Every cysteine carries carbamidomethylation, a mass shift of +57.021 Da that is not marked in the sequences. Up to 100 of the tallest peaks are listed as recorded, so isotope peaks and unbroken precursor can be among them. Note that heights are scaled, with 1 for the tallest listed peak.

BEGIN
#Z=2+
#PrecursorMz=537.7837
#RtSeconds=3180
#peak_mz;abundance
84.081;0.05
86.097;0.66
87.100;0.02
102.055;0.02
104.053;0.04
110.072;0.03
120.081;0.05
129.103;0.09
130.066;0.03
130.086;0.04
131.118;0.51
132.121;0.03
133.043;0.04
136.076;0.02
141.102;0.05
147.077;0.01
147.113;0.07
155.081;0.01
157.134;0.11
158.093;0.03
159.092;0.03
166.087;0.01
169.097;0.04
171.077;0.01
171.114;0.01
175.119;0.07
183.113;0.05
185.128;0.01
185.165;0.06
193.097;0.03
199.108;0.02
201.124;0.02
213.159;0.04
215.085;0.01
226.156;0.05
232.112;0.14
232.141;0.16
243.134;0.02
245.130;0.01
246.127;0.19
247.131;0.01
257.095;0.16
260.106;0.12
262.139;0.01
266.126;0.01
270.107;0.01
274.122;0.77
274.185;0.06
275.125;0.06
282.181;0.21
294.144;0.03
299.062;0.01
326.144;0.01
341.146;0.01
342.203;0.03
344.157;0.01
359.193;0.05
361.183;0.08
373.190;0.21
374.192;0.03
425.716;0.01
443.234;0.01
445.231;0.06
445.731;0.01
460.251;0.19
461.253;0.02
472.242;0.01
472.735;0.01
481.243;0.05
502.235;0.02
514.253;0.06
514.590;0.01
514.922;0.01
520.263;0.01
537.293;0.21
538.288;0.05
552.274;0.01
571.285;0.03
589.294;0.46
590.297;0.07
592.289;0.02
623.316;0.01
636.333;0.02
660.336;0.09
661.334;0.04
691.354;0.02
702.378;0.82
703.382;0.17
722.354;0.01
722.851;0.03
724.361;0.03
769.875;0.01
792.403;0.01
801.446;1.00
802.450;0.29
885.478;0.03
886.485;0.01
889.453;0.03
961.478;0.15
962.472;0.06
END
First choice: LCVIEVEGR
Confidence: confident
Next best: nothing close
Monoisotopic mass: 1073.5539 Da; Mass error: -1.0 ppm; Explained intensity: 68%; Bond coverage: 8 of 8; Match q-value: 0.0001; Precursor neutral mass: 1073.553 Da; Residues the ladder does not order: none
Peak annotations:
175.119	y1
232.141	y2
361.183	y3
460.251	y4
589.294	y5
702.378	y6
801.446	y7
961.478	y8
481.243	y8^2
274.122	b2
373.190	b3
158.093	y1-NH3
344.157	y3-NH3
571.285	y5-H2O
472.242	y8-H2O^2
246.127	a2
185.165	internal-VI-CO
213.159	internal-VI
232.112	internal-CV-CO
243.134	internal-IE
260.106	internal-CV
342.203	internal-VIE
502.235	internal-CVIE
86.097	immonium L/I
102.055	immonium E
133.043	immonium C(cam)
87.100	immonium L/I+i
247.131	a2+i
275.125	b2+i
374.192	b3+i
461.253	y4+i
590.297	y5+i
703.382	y6+i
802.450	y7+i

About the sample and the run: Material from Methylocystis hydrogenophila was analysed. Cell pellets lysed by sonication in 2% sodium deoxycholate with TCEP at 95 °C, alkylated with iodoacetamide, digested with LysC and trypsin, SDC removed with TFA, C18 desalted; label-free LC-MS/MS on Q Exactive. Conditions of this sample: strain: SC2; material: cells. Proteins were proteolysed with trypsin. The data come from Q Exactive.